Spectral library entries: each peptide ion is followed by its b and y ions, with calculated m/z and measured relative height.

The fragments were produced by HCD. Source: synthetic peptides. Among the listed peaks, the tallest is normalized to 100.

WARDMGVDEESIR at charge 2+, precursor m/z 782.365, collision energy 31
175.119: I = 82 y1; 288.203: I = 9 y2; 375.235: I = 35 y3; 504.278: I = 30 y4; 529.252: I = 31 b4; 633.320: I = 100 y5; 748.347: I = 13 y6; 904.437: I = 25 y8;
931.409: I = 84 b8; 1035.478: I = 46 y9; 1060.452: I = 19 b9; 1150.505: I = 21 y10; 1189.494: I = 25 b10; 1389.610: I = 15 b12

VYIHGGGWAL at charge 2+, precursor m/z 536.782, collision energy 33
132.102: I = 100 y1; 203.139: I = 45 y2; 263.139: I = 14 b2; 376.223: I = 2 b3; 389.218: I = 1 y3; 435.716: I = 5 b8 2+; 471.235: I = 5 b9 2+; 513.282: I = 22 b4;
560.283: I = 1 y6; 570.303: I = 11 b5; 627.325: I = 9 b6; 684.346: I = 39 b7; 697.342: I = 6 y7; 810.426: I = 7 y8; 870.426: I = 49 b8; 941.463: I = 37 b9;
973.489: I = 4 y9

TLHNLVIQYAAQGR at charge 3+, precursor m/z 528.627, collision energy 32
175.119: I = 7 y1; 180.603: I = 1 y3 2+; 215.139: I = 1 b2; 216.122: I = 2 y4 2+; 232.140: I = 10 y2; 251.640: I = 2 y5 2+; 290.166: I = 3 b5 2+; 333.172: I = 3 y6 2+;
339.700: I = 7 b6 2+; 352.198: I = 9 b3; 360.199: I = 23 y3; 396.242: I = 4 b7 2+; 431.236: I = 67 y4; 453.743: I = 1 y8 2+; 460.272: I = 3 b8 2+; 466.241: I = 15 b4;
502.273: I = 83 y5; 503.277: I = 15 y9 2+; 541.803: I = 2 b9 2+; 579.325: I = 43 b5; 665.337: I = 100 y6; 678.393: I = 69 b6; 791.477: I = 18 b7; 793.395: I = 29 y7;
906.479: I = 6 y8; 919.536: I = 11 b8; 1082.599: I = 1 b9

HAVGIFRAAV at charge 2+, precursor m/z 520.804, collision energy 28
118.086: I = 1 y1; 189.123: I = 1 y2; 209.103: I = 99 b2; 260.160: I = 1 y3; 308.172: I = 21 b3; 365.193: I = 3 b4; 391.227: I = 4 b7 2+; 416.262: I = 1 y4;
416.756: I = 1 y8 2+; 426.746: I = 3 b8 2+; 462.264: I = 11 b9 2+; 478.277: I = 5 b5; 563.330: I = 9 y5; 625.346: I = 1 b6; 676.414: I = 5 y6; 733.436: I = 54 y7;
781.447: I = 1 b7; 832.504: I = 100 y8; 852.484: I = 1 b8; 903.541: I = 49 y9; 923.521: I = 1 b9

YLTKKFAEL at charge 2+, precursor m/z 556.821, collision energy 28
132.102: I = 8 y1; 261.145: I = 5 y2; 277.155: I = 43 b2; 332.182: I = 2 y3; 378.202: I = 7 b3; 418.747: I = 30 y7 2+; 426.753: I = 2 b7 2+; 475.289: I = 35 y8 2+;
479.250: I = 2 y4; 491.274: I = 25 b8 2+; 506.297: I = 2 b4; 607.345: I = 16 y5; 634.392: I = 4 b5; 735.440: I = 18 y6; 781.461: I = 7 b6; 836.488: I = 100 y7;
852.498: I = 15 b7; 949.572: I = 9 y8; 981.540: I = 9 b8

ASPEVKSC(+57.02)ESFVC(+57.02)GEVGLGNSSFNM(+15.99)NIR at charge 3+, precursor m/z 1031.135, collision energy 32
159.076: I = 8 b2; 175.119: I = 41 y1; 288.203: I = 8 y2; 385.172: I = 20 b4; 402.246: I = 24 y3; 484.240: I = 31 b5; 549.281: I = 9 y4; 611.774: I = 7 b11 2+;
663.317: I = 36 y12 2+; 663.324: I = 36 y5; 699.367: I = 9 b7; 741.324: I = 11 b13 2+; 769.834: I = 9 b14 2+; 810.393: I = 38 y6; 859.398: I = 9 b8; 897.425: I = 42 y7;
984.457: I = 33 y8; 988.440: I = 13 b9; 1075.472: I = 18 b10; 1098.500: I = 25 y9; 1155.521: I = 100 y10; 1222.541: I = 24 b11; 1268.605: I = 19 y11; 1321.609: I = 26 b12;
1325.627: I = 67 y12; 1424.695: I = 18 y13; 1610.759: I = 10 y15

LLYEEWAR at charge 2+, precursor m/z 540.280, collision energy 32
175.119: I = 6 y1; 227.175: I = 21 b2; 246.156: I = 3 y2; 390.239: I = 1 b3; 427.196: I = 3 y6 2+; 432.235: I = 11 y3; 483.738: I = 1 y7 2+; 519.281: I = 1 b4;
561.278: I = 23 y4; 690.321: I = 30 y5; 853.384: I = 100 y6; 966.468: I = 15 y7

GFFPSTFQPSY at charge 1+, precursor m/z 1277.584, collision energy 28
182.081: I = 3 y1; 205.097: I = 5 b2; 269.113: I = 37 y2; 352.166: I = 24 b3; 366.166: I = 89 y3; 449.218: I = 11 b4; 494.225: I = 41 y4; 536.250: I = 9 b5;
637.298: I = 26 b6; 641.293: I = 5 y5; 742.341: I = 4 y6; 784.366: I = 37 b7; 829.373: I = 1 y7; 912.425: I = 90 b8; 926.425: I = 100 y8; 1009.478: I = 6 b9;
1073.494: I = 27 y9; 1096.510: I = 7 b10

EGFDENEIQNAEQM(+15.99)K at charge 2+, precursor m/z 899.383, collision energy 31
147.113: I = 15 y1; 187.071: I = 29 b2; 294.148: I = 71 y2; 334.140: I = 5 b3; 422.207: I = 41 y3; 449.167: I = 25 b4; 551.249: I = 64 y4; 578.209: I = 20 b5;
622.286: I = 66 y5; 692.252: I = 14 b6; 736.329: I = 100 y6; 821.295: I = 19 b7; 864.388: I = 100 y7; 977.472: I = 88 y8; 1106.515: I = 39 y9; 1220.558: I = 40 y10;
1349.600: I = 19 y11; 1464.627: I = 19 y12

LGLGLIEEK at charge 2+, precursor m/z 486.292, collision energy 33
147.113: I = 39 y1; 171.113: I = 46 b2; 276.155: I = 26 y2; 284.197: I = 22 b3; 341.218: I = 11 b4; 401.239: I = 6 y7 2+; 405.198: I = 24 y3; 454.302: I = 6 b5;
518.282: I = 34 y4; 631.366: I = 17 y5; 688.388: I = 100 y6; 801.472: I = 32 y7; 858.493: I = 89 y8

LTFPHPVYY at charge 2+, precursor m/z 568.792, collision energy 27
182.081: I = 48 y1; 215.139: I = 59 b2; 345.145: I = 41 y2; 396.724: I = 5 b7 2+; 461.727: I = 7 y7 2+; 478.255: I = 4 b8 2+; 541.266: I = 38 y4; 596.319: I = 12 b5;
678.325: I = 31 y5; 693.372: I = 2 b6; 775.377: I = 68 y6; 792.440: I = 30 b7; 922.446: I = 100 y7; 955.504: I = 38 b8; 1023.493: I = 57 y8

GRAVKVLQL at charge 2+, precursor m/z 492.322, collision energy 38
132.102: I = 64 y1; 214.130: I = 12 b2; 256.669: I = 3 b5 2+; 260.160: I = 17 y2; 285.167: I = 10 b3; 306.203: I = 27 b6 2+; 362.745: I = 20 b7 2+; 373.245: I = 3 y3;
384.235: I = 66 b4; 426.774: I = 4 b8 2+; 512.330: I = 100 b5; 611.399: I = 58 b6; 724.483: I = 29 b7

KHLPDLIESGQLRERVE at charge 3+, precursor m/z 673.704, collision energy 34
148.060: I = 3 y1; 266.161: I = 9 b2; 379.245: I = 12 b3; 403.230: I = 3 y3; 532.273: I = 2 y4; 537.289: I = 9 y9 2+; 601.810: I = 1 y10 2+; 658.352: I = 3 y11 2+;
714.894: I = 28 y12 2+; 772.407: I = 6 y13 2+; 820.934: I = 100 y14 2+; 877.476: I = 33 y15 2+; 946.005: I = 4 y16 2+; 1073.570: I = 1 y9

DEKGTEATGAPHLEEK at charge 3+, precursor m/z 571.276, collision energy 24
147.113: I = 21 y1; 276.155: I = 30 y2; 376.701: I = 100 y6 2+; 440.730: I = 26 y8 2+; 491.254: I = 33 y9 2+; 526.772: I = 17 y10 2+; 597.773: I = 17 b12 2+; 655.341: I = 39 y5;
670.328: I = 45 y13 2+; 718.836: I = 48 b14 2+; 731.321: I = 18 b7; 734.376: I = 20 y14 2+; 752.394: I = 86 y6; 783.358: I = 30 b15 2+; 880.452: I = 29 y8; 889.390: I = 16 b9;
960.427: I = 19 b10